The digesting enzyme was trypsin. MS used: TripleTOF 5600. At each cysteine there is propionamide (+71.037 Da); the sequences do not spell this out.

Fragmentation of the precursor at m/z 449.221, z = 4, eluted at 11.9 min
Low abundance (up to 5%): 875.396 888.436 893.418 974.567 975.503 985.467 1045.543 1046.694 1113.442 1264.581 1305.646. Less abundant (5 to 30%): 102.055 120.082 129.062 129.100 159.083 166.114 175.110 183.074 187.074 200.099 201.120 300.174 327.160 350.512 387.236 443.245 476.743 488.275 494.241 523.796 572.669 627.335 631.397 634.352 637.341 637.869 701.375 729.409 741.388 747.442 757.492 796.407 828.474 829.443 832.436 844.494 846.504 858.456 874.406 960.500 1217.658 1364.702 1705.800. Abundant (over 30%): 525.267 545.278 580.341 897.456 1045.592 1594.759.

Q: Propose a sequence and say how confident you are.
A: AQDDFKEQAAMVERR (prob. 0.99)

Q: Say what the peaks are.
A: 1594.759: y13 | 545.278: y9^2 | 1705.800: y14-NH3 | 1217.658: y10 | 200.099: b2 | 1364.702: y11 | 960.500: y8 | 120.082: immonium F | 183.074: b2-NH3 | 832.436: y7 | 102.055: immonium E | 166.114: y2^2